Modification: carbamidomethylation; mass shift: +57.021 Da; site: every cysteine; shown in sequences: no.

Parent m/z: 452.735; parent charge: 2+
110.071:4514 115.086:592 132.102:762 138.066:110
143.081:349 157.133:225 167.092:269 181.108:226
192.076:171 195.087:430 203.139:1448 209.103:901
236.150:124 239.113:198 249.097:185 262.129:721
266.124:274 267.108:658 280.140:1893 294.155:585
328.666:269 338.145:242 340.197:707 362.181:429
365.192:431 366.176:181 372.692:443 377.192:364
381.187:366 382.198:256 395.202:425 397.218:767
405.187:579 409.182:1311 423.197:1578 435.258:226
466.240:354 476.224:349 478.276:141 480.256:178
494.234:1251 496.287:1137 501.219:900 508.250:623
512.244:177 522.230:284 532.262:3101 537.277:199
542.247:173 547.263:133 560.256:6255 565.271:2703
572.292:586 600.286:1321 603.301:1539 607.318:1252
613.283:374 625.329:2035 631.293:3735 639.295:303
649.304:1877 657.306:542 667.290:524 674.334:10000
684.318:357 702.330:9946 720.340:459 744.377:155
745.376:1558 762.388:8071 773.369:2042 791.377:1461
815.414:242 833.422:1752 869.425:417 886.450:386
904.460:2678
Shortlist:
1. AAHEVGHAL [almost certain]
Share of listed intensity explained: 69%
Backbone bonds with an ion: 8 of 8
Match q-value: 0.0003
Ions assigned: y1 +L 132.102 | y2 +A 203.139 | y3 +H 340.197 | y4 +G 397.218 | y5 +V 496.287 | y6 +E 625.329 | y7 +H 762.388 | y8 +A 833.422 | b2 +AA 143.081 | b3 +H 280.140 | b4 +E 409.182 | b5 +V 508.250 | b6 +G 565.271 | b7 +H 702.330 | b8 +A 773.369 | y6-H2O 607.318 | y7-H2O 744.377 | y7-H2O^2 372.692 | y8-H2O 815.414 | b3-H2O 262.129 | b6-H2O 547.263 | b7-H2O 684.318 | a2 115.086 | a4 381.187 | a5 480.256 | a6 537.277 | a7 674.334 | a8 745.376 | prec 904.460 | internal GH-CO 167.092 | internal AH-CO 181.108 | internal GH 195.087 | internal AH 209.103 | internal HE-CO 239.113 | internal HE-H2O 249.097 | internal GHA 266.124 | internal HE 267.108 | internal VGH 294.155 | internal AHE 338.145 | internal VGHA 365.192 | internal HEV 366.176 | internal HEVG 423.197 | immonium H 110.071

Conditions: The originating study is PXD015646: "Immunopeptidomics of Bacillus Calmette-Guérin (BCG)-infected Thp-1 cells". Conditions of this sample: organism: Homo sapiens infected with Mycobacterium bovis BCG; strain: THP-1; material: macrophage-like cells (PMA-differentiated); treatment: infection with BCG-GFP; extract: HLA class I-bound peptides (W6/32 immunoprecipitation); fraction: pooled odd HPLC fractions. Digestion enzyme: none used. Mass spectrometer used: Orbitrap Fusion Lumos.